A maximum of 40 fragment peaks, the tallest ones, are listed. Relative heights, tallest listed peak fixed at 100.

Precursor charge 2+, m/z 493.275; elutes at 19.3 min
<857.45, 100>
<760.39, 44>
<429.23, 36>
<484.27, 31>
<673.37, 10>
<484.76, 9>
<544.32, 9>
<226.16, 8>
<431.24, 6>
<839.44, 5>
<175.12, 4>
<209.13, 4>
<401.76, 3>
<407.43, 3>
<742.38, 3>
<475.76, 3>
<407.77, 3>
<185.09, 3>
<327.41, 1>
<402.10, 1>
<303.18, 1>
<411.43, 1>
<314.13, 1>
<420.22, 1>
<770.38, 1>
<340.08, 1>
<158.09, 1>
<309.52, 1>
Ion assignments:
  175.12 y1 +R
  303.18 y2 +Q
  431.24 y3 +Q
  544.32 y4 +I
  673.37 y5 +E
  760.39 y6 +S
  857.45 y7 +P
  429.23 y7 2+
  226.16 b2 +KP
  158.09 y1-NH3
  742.38 y6-H2O
  839.44 y7-H2O
  420.22 y7-H2O 2+
  209.13 b2-NH3
  484.27 prec-H2O 2+
  484.76 prec-NH3 2+
  185.09 internal PS
  314.13 internal PSE
Interpretation: KPSEIQQR
Certainty: very strong, 99%
PTMs: none
Calculated monoisotopic mass: 984.5352 Da
Cleavages seen: 7 of 7
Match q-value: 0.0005
Neutral mass: 984.535 Da

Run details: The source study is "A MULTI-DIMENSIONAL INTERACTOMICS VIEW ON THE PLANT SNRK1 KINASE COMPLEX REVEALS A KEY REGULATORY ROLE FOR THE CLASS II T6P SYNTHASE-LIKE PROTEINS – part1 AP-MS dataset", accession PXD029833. In terms of species, the sample is from Arabidopsis thaliana. The proteins underwent trypsin digestion.